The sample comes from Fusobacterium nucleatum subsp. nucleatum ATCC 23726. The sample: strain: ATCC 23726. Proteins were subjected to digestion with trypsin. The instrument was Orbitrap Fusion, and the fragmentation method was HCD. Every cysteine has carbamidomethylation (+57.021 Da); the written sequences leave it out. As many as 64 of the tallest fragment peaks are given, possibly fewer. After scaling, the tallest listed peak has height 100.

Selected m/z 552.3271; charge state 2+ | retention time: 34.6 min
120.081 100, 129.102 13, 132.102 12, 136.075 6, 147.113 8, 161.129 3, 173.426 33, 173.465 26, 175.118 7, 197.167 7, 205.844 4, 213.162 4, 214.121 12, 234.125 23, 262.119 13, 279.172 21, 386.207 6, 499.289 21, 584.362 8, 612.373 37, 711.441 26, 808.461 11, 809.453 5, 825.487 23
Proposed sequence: KQEILVNFL - 0.99
PTMs: none; Error: +0.9 ppm; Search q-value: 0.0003; Protein match: CRISPR-associated protein Cas5 (cas5, D5RD28); Taxon: Fusobacterium nucleatum; Measured neutral mass: 1102.640 Da
Assigned peaks: 132.10: y1 | 279.17: y2 | 386.21: b3 | 499.29: b4 | 612.37: b5 | 711.44: b6 | 825.49: b7 | 808.46: b7-NH3 | 213.16: int LV | 214.12: int VN | 234.13: int NF-CO | 262.12: int NF | 120.08: imm(F)